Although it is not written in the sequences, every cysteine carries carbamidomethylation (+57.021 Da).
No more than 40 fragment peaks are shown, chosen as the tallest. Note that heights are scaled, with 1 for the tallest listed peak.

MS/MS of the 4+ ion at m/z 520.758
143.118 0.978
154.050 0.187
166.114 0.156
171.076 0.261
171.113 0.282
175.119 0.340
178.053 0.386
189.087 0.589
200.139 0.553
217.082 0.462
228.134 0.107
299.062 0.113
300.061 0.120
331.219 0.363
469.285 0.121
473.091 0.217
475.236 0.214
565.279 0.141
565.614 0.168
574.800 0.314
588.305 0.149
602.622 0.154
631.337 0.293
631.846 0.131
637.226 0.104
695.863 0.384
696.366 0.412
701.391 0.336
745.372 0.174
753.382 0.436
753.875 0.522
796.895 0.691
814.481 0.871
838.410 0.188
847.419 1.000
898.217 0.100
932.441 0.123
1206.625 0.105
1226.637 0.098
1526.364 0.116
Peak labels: y1 175.119, y2 331.219, y2²⁺ 166.114, y7²⁺ 475.236, y9²⁺ 574.800, y10²⁺ 631.337, y11²⁺ 695.863, y12²⁺ 753.382, y13²⁺ 796.895, y14²⁺ 847.419, y14³⁺ 565.279, b2 171.113, y6-H2O 745.372, y7-NH3 932.441, y14-H2O²⁺ 838.410, a2 143.118, int(TS-H2O) 171.076, int(TS) 189.087, int(AK) 200.139, int(SE) 217.082, y14³⁺ M+1 565.614, y11²⁺ M+1 696.366
Interpretation: AVSETSDELAKWYGPDRR
Conf.: 0.99
Formula: C90H138N26O31 | Calculated monoisotopic mass: 2079.0021 Da | Matched intensity: 68% | Neutral mass: 2079.003 Da | Order not fixed by the main ion series: A1-V2, S3-E4, A10-K11, W12-D16

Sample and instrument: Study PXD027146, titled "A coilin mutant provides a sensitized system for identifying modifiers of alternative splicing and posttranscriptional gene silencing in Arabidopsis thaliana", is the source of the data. Organism: Arabidopsis thaliana. Experimental condition: strain: Col-0; material: seedlings; time: 2 weeks old. Enzyme used for proteolysis: trypsin. Note that the data were acquired on Q Exactive with HCD fragmentation.